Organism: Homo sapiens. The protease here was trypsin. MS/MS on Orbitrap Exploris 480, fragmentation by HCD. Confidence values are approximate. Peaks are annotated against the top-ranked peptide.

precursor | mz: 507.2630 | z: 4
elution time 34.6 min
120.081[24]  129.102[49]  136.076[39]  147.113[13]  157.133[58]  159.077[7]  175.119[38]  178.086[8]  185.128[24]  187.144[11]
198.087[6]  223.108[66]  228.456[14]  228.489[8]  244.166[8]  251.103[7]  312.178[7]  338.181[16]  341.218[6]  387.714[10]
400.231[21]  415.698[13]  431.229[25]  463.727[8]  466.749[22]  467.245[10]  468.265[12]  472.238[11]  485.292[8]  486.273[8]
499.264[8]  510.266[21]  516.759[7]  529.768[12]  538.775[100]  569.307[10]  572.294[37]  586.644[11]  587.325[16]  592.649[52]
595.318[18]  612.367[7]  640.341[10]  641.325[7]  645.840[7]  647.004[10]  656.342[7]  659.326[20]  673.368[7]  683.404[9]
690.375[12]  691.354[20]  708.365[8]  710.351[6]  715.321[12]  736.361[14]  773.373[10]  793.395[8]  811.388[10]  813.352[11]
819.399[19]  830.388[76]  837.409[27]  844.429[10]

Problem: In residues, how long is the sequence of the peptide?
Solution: 19 residues in total.

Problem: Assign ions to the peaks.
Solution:
y1 +R: 175.119
y4 +PGR: 485.292
y6 +ST: 673.368
y7(2+) +T: 387.714
y8(2+) +S: 431.229
y9(2+) +A: 466.749
y10(2+) +S: 510.266
y11(2+) +G: 538.775
y12(2+) +L: 595.318
y13(2+) +T: 645.840
y17(3+): 592.649
y18(3+) +Y: 647.004
b2 +SY: 251.103
b6: 736.361
b7 +T: 837.409
y4-NH3: 468.265
y5-NH3: 569.307
y6-NH3: 656.342
y8-NH3: 844.429
y11-H2O(2+): 529.768
b7-H2O: 819.399
b16-NH3(2+): 811.388
a2: 223.108
a6: 708.365
SA internal: 159.077
Y immonium: 136.076

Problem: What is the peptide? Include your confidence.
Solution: SYSRLETLGSASTSTPGRR
Confidence: 0.99

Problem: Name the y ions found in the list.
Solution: y1, y4, y6, y7, y8, y9, y10, y11, y12, y13, y17 and y18.